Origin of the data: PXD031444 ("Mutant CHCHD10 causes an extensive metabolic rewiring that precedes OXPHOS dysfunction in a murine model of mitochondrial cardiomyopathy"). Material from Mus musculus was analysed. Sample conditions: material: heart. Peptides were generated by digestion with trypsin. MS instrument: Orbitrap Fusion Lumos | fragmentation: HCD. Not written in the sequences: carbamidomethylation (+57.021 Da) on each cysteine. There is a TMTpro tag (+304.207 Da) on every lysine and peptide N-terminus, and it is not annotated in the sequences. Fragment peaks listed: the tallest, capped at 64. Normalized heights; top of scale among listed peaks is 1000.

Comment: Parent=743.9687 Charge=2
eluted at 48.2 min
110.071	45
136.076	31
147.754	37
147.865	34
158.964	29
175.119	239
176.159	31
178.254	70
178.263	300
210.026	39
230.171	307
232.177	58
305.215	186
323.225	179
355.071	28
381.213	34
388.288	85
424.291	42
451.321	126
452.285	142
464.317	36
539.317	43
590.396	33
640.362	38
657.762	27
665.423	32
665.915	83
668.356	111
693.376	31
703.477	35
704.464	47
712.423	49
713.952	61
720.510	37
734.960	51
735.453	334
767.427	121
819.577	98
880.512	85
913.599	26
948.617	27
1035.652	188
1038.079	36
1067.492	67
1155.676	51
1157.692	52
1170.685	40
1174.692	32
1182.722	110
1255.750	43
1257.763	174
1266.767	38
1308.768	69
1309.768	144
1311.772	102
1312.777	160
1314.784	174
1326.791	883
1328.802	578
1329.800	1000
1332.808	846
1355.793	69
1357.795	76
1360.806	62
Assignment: FSEVLKR [99%]
Modified residues: only the fixed ones; Calculated mass: 1485.9164 Da; Mass error: +4.3 ppm; Cleavages seen: 6 of 6; Observed mass: 1485.923 Da
Peak identities: {"y1+": 175.119, "tag ion": 305.215, "a1+": 424.291, "b1+": 452.285, "b2+": 539.317, "y2-NH3+": 590.396, "a3+": 640.362, "b3+": 668.356, "y3-NH3+": 703.477, "y3+": 720.510, "precursor-H2O++": 734.960, "precursor-NH3++": 735.453, "b4+": 767.427, "y4+": 819.577, "b5+": 880.512, "y5+": 948.617, "y6+": 1035.652}